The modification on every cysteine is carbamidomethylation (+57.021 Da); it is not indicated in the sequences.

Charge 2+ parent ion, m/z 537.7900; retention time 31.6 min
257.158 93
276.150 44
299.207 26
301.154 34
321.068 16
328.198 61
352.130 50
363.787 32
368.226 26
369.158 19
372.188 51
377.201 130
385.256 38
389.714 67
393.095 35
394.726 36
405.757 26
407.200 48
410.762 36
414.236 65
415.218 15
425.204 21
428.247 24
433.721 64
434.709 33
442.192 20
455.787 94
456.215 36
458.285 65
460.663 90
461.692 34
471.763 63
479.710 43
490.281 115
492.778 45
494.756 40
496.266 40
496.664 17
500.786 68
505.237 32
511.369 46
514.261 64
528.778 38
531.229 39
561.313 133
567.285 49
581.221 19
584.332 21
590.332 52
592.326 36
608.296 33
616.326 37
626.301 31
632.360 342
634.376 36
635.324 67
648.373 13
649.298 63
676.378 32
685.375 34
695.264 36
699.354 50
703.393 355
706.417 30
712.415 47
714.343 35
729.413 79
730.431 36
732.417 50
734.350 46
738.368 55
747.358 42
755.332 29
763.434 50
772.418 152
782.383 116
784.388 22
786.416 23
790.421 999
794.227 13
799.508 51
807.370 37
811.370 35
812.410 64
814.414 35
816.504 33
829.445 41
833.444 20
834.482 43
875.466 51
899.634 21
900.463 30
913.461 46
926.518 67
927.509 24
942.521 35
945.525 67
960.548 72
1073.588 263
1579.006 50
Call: GGGLSAAALTEK
Estimated probability: 99%
Not ruled out: none found
Mods: none
Chemical formula: C45H79N13O17
Monoisotopic mass: 1073.5717 Da
Explained intensity: 42%
Precursor neutral mass: 1073.565 Da
Order not shown by the fragments: G3-L4, E11-K12
Assigned peaks: {"y8": 790.421, "y7": 703.393, "y6": 632.360, "y8-18": 772.418, "y5": 561.313, "y3": 377.201, "y4": 490.281, "y10": 960.548, "b7": 514.261, "y10-18^2": 471.763, "b5": 372.188, "b8-18": 567.285, "y2": 276.150, "parent-18^2": 528.778, "y10-18": 942.521, "y7-18": 685.375, "b6-18": 425.204, "internal-ALTE": 415.218}

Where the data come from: The protease here was trypsin. Data were collected on timsTOF Pro.